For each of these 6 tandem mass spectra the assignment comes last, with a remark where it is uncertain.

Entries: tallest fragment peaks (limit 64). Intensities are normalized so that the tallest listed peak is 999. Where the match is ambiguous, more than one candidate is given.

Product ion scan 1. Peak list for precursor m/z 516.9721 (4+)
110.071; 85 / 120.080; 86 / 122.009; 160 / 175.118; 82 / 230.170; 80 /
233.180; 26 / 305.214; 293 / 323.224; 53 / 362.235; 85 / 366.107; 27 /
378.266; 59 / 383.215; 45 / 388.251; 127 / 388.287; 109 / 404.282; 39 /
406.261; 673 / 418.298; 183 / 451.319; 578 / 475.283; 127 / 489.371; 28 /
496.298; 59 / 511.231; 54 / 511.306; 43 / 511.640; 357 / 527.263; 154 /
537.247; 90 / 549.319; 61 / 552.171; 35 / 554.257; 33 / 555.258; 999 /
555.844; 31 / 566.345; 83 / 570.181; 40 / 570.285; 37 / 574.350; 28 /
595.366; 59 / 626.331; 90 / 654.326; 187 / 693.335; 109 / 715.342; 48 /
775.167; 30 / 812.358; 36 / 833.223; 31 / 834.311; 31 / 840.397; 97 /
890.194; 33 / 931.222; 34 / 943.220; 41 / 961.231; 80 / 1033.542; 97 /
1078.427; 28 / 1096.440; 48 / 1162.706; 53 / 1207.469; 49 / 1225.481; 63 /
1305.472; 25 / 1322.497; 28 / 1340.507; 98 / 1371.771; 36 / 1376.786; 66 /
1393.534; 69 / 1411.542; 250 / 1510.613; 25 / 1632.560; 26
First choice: (tmtpro)-TC(mmts)VADESAANC(mmts)DK(tmtpro), carrying a calcium ion in place of two protons (+37.947 Da) at an undetermined site
Estimated probability: 40%
Peak labels:
- 555.258: b2
- 406.261: b1
- 451.319: y1
- 305.214: cleaved tag
- 1411.542: y10
- 654.326: b3
- 527.263: a2
- 1340.507: y9
- 840.397: b5
- 626.331: a3
- 537.247: b2-H2O
- 566.345: y2
- 1393.534: y10-H2O
- 1225.481: y8
- 549.319: y2-NH3
- 378.266: a1
- 1207.469: y8-H2O
- 715.342: y3
- 812.358: y4-NH3
- 1322.497: y9-H2O
- 1510.613: y11

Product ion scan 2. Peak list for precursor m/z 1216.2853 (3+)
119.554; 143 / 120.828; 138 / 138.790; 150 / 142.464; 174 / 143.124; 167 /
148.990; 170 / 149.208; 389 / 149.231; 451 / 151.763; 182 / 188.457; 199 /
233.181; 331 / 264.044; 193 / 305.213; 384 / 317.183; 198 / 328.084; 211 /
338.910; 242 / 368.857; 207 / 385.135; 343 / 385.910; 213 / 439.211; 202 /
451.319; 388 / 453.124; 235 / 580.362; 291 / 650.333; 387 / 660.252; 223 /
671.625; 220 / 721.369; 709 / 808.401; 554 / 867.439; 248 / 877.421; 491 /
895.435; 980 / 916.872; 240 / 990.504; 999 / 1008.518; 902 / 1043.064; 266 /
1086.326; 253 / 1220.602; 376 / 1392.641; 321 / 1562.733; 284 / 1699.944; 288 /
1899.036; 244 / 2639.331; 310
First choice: (tmtpro)-SEEASSLPN(deam)GDVAGEAEGAAEGTEK(tmtpro)AEK(tmtpro)
Estimated probability: 90%
Modified residues: a TMTpro tag on the N-terminus, deamidation on N9, a TMTpro tag on K25 and a TMTpro tag on K28
Matched intensity: 61%
Taxon: Mus musculus
Peak labels:
- 990.504: b7-H2O
- 895.435: b6
- 1008.518: b7
- 721.369: b4
- 808.401: b5
- 877.421: b6-H2O
- 451.319: y1
- 650.333: b3
- 305.213: cleaved tag
- 1220.602: b9
- 385.135: PN(deam)GD internal
- 1392.641: b11
- 2639.331: y21
- 580.362: y2
- 1562.733: b13
- 1043.064: y15²⁺
- 867.439: a6
- 1899.036: y13

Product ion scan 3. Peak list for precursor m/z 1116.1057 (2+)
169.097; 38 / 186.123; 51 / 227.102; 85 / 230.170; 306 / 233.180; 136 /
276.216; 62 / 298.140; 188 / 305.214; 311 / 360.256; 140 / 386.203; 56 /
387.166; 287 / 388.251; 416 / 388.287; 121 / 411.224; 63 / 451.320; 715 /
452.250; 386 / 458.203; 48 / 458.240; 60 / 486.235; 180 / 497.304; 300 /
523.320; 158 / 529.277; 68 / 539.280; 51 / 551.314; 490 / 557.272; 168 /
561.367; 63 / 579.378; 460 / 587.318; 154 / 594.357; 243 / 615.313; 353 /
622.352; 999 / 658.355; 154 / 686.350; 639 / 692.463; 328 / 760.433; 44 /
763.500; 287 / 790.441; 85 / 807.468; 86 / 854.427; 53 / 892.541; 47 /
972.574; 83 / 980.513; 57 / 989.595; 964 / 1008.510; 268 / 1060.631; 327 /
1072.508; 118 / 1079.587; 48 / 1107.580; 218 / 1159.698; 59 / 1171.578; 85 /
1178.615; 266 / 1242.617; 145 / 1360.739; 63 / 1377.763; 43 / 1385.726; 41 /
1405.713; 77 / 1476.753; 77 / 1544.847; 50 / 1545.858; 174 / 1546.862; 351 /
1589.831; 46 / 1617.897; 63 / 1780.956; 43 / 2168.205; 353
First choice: (tmtpro)-M(ox)YAPAW(diox)VAPEALQK(tmtpro)
Estimated probability: 90%
Modified residues: a TMTpro tag on the N-terminus, oxidation on M1, dioxidation on W6 and a TMTpro tag on K14
Matched intensity: 73%
Taxon: Mus musculus
Peak labels:
- 622.352: b3-CH4SO
- 989.595: y6
- 451.320: y1
- 686.350: b3
- 551.314: b2-CH4SO
- 579.378: y2
- 452.250: b1
- 615.313: b2
- 692.463: y3
- 1060.631: y7
- 305.214: cleaved tag
- 387.166: PAW(diox) internal
- 763.500: y4
- 1008.510: b6-CH4SO
- 1178.615: b8-CH4SO
- 1107.580: b7-CH4SO
- 298.140: APE internal
- 486.235: PAW(diox)V internal
- 1545.858: y11
- 557.272: PAW(diox)VA internal
- 658.355: a3
- 587.318: a2
- 1242.617: b8
- 1072.508: b6
- 1171.578: b7
- 790.441: b5-CH4SO
- 227.102: PE internal
- 972.574: y6-NH3
- 1360.739: y9-NH3
- 561.367: y2-H2O
- 411.224: PEAL internal
- 1159.698: y8
- 539.280: PEALQ internal
- 458.203: APAW(diox) internal
- 892.541: y5
- 1377.763: y9
- 169.097: AP internal

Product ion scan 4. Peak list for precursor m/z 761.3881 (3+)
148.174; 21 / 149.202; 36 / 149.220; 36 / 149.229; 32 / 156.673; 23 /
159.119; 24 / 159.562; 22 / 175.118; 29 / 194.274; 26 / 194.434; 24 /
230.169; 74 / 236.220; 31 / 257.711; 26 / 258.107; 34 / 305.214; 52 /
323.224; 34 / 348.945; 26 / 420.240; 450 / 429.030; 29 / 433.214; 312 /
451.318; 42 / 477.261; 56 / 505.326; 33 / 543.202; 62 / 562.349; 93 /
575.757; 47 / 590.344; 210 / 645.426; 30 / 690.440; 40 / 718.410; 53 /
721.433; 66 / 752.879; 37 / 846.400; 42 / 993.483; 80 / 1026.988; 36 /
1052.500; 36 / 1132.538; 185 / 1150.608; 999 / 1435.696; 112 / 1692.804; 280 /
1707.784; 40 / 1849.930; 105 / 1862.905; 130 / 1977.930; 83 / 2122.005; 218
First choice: (tmtpro)-DGIP(ox)GSP(ox)GDP(ox)GK(tmtpro)DGGSGR
Estimated probability: 40%
Peak labels:
- 1150.608: y9
- 420.240: b1
- 433.214: y5
- 1692.804: y15
- 590.344: b3
- 1132.538: b9
- 1862.905: y17
- 1435.696: y12
- 1849.930: b13
- 562.349: a3
- 543.202: P(ox)GSP(ox)GD internal
- 477.261: b2
- 305.214: cleaved tag
- 258.107: P(ox)GS internal
- 175.118: y1

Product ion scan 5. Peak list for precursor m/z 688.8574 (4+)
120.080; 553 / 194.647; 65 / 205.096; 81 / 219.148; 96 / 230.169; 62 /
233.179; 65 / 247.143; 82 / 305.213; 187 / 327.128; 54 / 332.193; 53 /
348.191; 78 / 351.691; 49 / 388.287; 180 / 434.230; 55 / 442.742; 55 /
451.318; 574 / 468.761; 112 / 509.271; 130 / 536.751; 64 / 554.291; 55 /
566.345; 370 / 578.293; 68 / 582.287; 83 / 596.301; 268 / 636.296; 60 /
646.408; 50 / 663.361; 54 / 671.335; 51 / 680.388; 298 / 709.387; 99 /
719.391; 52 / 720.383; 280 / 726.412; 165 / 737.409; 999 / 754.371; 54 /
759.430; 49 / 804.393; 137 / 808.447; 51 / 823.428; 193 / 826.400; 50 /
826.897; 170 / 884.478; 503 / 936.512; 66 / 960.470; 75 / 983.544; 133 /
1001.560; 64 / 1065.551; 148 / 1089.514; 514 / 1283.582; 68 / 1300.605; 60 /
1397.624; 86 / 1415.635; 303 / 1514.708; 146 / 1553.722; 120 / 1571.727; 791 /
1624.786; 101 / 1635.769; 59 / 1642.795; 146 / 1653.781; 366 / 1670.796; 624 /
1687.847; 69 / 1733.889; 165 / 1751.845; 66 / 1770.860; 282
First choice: (tmtpro)-GM(ox)SLNLEPDNVGVVVFGNDK(tmtpro) with an aluminium ion in place of three protons (+23.958 Da); the site is not settled
Estimated probability: 90%
Taxon: Mus musculus
Peak labels:
- 737.409: y4
- 1571.727: b12
- 1670.796: b13
- 451.318: y1
- 120.080: immonium F
- 884.478: y5
- 566.345: y2
- 1415.635: b10
- 680.388: y3
- 720.383: y4-NH3
- 596.301: b3
- 823.428: b5
- 305.213: cleaved tag
- 726.412: y11²⁺
- 1065.551: b7
- 1514.708: b11
- 1642.795: a13
- 983.544: y6
- 509.271: b2
- 1553.722: b12-H2O
- 709.387: b4
- 219.148: VF-CO internal
- 1397.624: b10-H2O
- 247.143: VF internal
- 205.096: FG internal
- 1687.847: y13
- 1283.582: b9-H2O
- 578.293: b3-H2O
- 936.512: b6
- 1751.845: b14-H2O
- 1001.560: b7-CH4SO
- 434.230: y5-NH3²⁺
- 442.742: y5²⁺
- 663.361: y3-NH3
- 759.430: b5-CH4SO

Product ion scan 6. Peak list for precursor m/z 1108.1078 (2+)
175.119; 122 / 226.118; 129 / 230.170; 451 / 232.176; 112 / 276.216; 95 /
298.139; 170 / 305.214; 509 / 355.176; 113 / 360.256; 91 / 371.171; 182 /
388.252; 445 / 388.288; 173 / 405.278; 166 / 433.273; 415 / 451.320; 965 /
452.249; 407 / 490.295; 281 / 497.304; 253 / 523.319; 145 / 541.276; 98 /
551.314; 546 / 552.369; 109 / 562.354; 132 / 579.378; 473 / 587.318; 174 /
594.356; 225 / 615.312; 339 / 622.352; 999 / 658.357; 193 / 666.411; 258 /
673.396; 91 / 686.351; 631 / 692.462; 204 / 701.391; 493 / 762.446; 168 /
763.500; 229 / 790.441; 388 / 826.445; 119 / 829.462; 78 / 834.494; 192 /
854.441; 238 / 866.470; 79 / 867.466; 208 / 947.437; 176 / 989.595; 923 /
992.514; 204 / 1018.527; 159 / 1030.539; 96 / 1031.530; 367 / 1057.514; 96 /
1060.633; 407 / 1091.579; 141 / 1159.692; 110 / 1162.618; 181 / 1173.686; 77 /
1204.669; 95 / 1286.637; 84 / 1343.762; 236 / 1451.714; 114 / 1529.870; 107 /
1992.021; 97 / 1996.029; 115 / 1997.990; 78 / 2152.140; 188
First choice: (tmtpro)-M(ox)YAPAW(ox)VAPEALQK(tmtpro)
Estimated probability: 75%
Peak labels:
- 622.352: b3-CH4SO
- 451.320: y1
- 989.595: y6
- 686.351: b3
- 551.314: b2-CH4SO
- 305.214: cleaved tag
- 579.378: y2
- 1060.633: y7
- 452.249: b1
- 790.441: b5-CH4SO
- 615.312: b2
- 854.441: b5
- 1343.762: y9-H2O
- 763.500: y4
- 692.462: y3
- 992.514: b6-CH4SO
- 658.357: a3
- 371.171: PAW(ox) internal
- 1162.618: b8-CH4SO
- 587.318: a2
- 298.139: APE internal
- 1091.579: b7-CH4SO
- 562.354: y2-NH3
- 826.445: a5
- 1159.692: y8
- 1529.870: y11
- 541.276: PAW(ox)VA internal

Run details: Source species: Mus musculus. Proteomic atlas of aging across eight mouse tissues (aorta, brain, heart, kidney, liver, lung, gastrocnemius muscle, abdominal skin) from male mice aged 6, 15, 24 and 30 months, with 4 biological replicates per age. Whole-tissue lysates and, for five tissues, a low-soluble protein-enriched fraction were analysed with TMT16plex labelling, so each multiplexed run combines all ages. The digestion used trypsin. Instrument | Orbitrap Fusion Lumos.